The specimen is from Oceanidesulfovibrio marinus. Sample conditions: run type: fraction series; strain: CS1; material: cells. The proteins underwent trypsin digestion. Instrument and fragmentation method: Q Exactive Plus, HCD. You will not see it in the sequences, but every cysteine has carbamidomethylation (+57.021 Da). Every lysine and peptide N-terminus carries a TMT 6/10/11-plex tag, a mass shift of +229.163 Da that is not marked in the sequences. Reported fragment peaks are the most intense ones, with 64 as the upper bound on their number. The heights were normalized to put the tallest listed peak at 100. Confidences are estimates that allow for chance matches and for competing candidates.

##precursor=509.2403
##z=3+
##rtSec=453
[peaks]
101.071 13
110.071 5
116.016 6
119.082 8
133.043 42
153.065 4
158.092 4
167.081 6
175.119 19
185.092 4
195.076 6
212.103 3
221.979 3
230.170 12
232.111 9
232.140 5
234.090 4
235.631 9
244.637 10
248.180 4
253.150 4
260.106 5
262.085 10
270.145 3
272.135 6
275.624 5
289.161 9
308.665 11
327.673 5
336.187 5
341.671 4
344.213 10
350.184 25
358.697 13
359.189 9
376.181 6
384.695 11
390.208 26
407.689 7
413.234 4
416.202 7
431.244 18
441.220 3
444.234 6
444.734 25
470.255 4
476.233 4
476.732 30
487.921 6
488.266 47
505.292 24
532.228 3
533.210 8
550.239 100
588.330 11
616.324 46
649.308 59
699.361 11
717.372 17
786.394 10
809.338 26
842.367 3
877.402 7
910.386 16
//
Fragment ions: 175.119 [y1 +R]; 289.161 [y2 +N]; 390.208 [y3 +T]; 550.239 [y4 +C]; 275.624 [y4++]; 649.308 [y5 +V]; 809.338 [y6 +C]; 910.386 [y7 +T]; 344.213 [b1 +N]; 431.244 [b2 +S]; 488.266 [b3 +G]; 616.324 [b4 +Q]; 717.372 [b5 +T]; 877.402 [b6 +C]; 158.092 [y1-NH3]; 272.135 [y2-NH3]; 532.228 [y4-H2O]; 533.210 [y4-NH3]; 413.234 [b2-H2O]; 470.255 [b3-H2O]; 699.361 [b5-H2O]; 588.330 [a4]; 232.111 [int CV-CO]; 234.090 [int TC-CO]; 260.106 [int CV]; 262.085 [int TC]; 101.071 [imm Q]; 133.043 [imm C(cam)]; 230.170 [tag ion]
Leading candidate: NSGQTCVCTNR
Match confidence: almost certain
Modified residues: only the fixed ones
Precursor mass error: +1.0 ppm
Share of listed intensity explained: 65%
Bond coverage: 10 of 10
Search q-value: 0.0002